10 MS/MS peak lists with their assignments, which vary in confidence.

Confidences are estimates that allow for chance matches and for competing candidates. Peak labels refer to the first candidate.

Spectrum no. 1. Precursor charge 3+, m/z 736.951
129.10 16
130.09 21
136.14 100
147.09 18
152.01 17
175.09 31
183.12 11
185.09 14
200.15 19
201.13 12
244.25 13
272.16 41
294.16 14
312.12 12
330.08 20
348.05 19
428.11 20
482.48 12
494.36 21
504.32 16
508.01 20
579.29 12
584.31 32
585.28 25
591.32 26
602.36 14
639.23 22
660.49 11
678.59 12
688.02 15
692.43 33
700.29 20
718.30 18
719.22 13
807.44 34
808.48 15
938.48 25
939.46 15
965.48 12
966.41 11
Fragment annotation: -
Best match: none found

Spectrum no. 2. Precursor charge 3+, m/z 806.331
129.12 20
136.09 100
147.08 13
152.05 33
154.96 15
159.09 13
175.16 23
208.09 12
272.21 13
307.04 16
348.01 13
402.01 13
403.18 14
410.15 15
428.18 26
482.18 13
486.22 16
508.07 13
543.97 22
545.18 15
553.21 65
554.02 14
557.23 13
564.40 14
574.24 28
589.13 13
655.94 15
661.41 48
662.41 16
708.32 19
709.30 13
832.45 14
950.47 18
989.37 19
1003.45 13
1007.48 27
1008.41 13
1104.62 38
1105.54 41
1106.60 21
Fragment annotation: -
Best match: unknown

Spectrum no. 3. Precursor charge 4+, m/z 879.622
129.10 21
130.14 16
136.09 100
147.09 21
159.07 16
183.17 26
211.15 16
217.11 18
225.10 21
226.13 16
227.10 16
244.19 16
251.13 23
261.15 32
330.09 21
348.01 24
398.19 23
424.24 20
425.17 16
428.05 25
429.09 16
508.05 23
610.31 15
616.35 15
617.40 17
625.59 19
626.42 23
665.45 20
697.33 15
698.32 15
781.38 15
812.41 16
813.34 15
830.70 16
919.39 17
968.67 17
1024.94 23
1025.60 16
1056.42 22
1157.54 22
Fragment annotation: -
Best match: unknown

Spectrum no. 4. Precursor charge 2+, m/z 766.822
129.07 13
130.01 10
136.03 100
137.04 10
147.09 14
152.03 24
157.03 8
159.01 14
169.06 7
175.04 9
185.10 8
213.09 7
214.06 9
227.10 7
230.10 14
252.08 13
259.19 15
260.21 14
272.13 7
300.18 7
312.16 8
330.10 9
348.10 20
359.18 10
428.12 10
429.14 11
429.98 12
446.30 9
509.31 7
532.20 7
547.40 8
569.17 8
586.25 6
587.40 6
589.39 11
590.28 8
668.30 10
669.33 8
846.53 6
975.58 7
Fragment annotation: y1-H2O = 129.07, y1 = 147.09, b2-NH3 = 213.09, b2 = 230.10, y2 = 260.21, b3 or y3 = 359.18, y4 = 446.30, y5 = 547.40, b5 = 589.39, y8-H3PO4 = 846.53, y9-H3PO4 = 975.58
Best match: NDETES[Phospho]TETSVLK
Posterior probability: 55%
Not ruled out: NDETEST[Phospho]ETSVLK 35%
The site of the modification is ambiguous.
Protein: Ankyrin-2 (Ank2, Q8C8R3)
Taxon: Mus musculus

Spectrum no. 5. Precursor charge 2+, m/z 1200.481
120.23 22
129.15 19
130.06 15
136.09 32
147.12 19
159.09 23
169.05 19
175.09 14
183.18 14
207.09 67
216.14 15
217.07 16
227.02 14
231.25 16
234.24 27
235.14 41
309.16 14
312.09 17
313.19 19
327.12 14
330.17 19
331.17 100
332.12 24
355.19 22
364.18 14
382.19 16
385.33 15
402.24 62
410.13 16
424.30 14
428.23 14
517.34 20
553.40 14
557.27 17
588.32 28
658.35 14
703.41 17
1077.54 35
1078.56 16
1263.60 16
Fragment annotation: immonium F = 120.23, y1-H2O = 129.15, y1 = 147.12, immonium W = 159.09, a2 = 207.09, y2-H2O = 216.14, b2-H2O or y2-NH3 = 217.07, y2 = 234.24, b2 = 235.14, y3-H2O = 313.19, y3 = 331.17, b3-H2O = 364.18, b3 = 382.19, y4-NH3 = 385.33, y4 = 402.24, y5 = 517.34, y6 = 588.32, y7 = 703.41, y11 = 1077.54, y11 iso1 = 1078.56, y12 = 1263.60
Best match: SFFTDGS[Phospho]LDSWGTSEDADAPSK
Posterior probability: 45%
Not ruled out: SFFTDGSLDS[Phospho]WGTSEDADAPSK 45%; SFFT[Phospho]DGSLDSWGTSEDADAPSK 10%
The site of the modification is ambiguous.
Protein: Rho GTPase-activating protein 23 (Arhgap23, Q69ZH9)
Taxon: Mus musculus

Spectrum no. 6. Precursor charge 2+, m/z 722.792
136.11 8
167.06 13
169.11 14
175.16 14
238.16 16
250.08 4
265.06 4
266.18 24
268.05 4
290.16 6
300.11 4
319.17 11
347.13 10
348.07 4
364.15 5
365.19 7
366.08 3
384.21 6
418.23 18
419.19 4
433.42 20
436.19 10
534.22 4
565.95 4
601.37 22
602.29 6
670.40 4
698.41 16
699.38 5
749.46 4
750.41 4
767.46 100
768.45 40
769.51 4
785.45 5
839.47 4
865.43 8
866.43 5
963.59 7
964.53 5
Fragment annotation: y1 = 175.16, y2 = 290.16, y7^2 = 433.42, y10-H3PO4^2 = 565.95, y5 = 601.37, y5 iso1 = 602.29, y6-H3PO4 = 670.40, y7-H3PO4 = 767.46, y7 = 865.43, y9-H3PO4 = 963.59
Best match: ESS[Phospho]PVPS[Phospho]PTLDR
Posterior probability: 80%
Not ruled out: ES[Phospho]SPVPS[Phospho]PTLDR 20%
The site of the modification is ambiguous.
Protein: Spectrin beta chain, non-erythrocytic 1 (Sptbn1, Q62261)
Taxon: Mus musculus

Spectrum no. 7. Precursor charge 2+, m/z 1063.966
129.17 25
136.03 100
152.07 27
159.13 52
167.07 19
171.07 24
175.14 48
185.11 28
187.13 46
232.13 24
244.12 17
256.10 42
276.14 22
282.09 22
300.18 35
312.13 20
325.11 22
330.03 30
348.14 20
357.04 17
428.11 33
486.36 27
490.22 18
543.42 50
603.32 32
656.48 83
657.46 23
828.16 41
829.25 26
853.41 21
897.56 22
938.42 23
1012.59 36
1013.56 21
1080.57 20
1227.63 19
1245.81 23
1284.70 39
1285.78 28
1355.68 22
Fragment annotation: a2 = 159.13, y1 = 175.14, b2 = 187.13, b3-H2O = 256.10, y2 = 276.14, y4 = 486.36, y5 = 543.42, y6 = 656.48, y6 iso1 = 657.46, y17-H3PO4^2 or y16^2 = 828.16, y9-H3PO4 = 897.56, y10-H3PO4 = 1012.59, y10-H3PO4 iso1 = 1013.56, y12-H3PO4 = 1227.63, y13-H3PO4 = 1284.70, y13-H3PO4 iso1 = 1285.78, y14-H3PO4 = 1355.68
Best match: SVSTPSDAGSQDS[Phospho]GDLGPLTR
Posterior probability: 95%
Not ruled out: n/a
Explained intensity: 50%
Protein: Cytoplasmic dynein 1 intermediate chain 1 (Dync1i1, O88485)
Taxon: Mus musculus
Stretches of unproven order: S1-V2, S3-D15, P18-L19

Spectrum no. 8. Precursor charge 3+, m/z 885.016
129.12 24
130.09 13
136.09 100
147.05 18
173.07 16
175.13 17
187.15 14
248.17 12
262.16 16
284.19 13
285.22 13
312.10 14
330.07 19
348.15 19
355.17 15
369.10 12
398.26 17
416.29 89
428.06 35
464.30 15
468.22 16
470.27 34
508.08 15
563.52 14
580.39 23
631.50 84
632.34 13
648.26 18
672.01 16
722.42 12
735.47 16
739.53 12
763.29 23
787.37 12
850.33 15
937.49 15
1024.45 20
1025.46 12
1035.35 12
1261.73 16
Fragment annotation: -
Best match: unknown

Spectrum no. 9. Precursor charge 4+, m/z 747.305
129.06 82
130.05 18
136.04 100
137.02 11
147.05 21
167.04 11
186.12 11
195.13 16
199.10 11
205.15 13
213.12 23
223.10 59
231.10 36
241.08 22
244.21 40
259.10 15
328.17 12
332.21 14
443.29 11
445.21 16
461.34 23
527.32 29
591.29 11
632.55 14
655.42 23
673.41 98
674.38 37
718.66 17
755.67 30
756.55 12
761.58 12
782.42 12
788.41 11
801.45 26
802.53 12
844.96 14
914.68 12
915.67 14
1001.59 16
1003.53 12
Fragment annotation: -
Best match: no confident match

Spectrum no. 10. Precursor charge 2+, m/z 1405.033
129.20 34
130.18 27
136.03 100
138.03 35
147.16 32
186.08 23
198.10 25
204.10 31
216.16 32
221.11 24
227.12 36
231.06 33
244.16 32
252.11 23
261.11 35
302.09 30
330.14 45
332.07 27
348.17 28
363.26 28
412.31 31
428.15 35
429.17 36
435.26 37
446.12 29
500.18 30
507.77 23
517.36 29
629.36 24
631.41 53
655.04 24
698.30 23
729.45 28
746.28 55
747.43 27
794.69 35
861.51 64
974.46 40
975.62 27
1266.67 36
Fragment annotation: y1-H2O = 129.20, immonium Y = 136.03, y1 = 147.16, b2-H2O = 198.10, b2 = 216.16, y2-NH3 = 244.16, y2 = 261.11, b3 = 363.26, b4-H2O = 446.12, b5-H2O = 517.36, y5 = 631.41, y6-NH3 = 729.45, y6 = 746.28, y6 iso1 = 747.43, y7 = 861.51, y8 = 974.46, y8 iso1 = 975.62, y10 = 1266.67
Best match: NTFTAWS[Phospho]EEDS[Phospho]DYEIDDRDVNK
Posterior probability: 35%
Not ruled out: NTFT[Phospho]AWSEEDS[Phospho]DYEIDDRDVNK 30%; NTFT[Phospho]AWS[Phospho]EEDSDYEIDDRDVNK 20%
The site of the modification is ambiguous.
Protein: La-related protein 1 (Larp1, Q6ZQ58)
Taxon: Mus musculus

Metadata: Organism of origin: Mus musculus. Instrument: Orbitrap Fusion Lumos. Expect fragment mass errors of up to 0.5 m/z.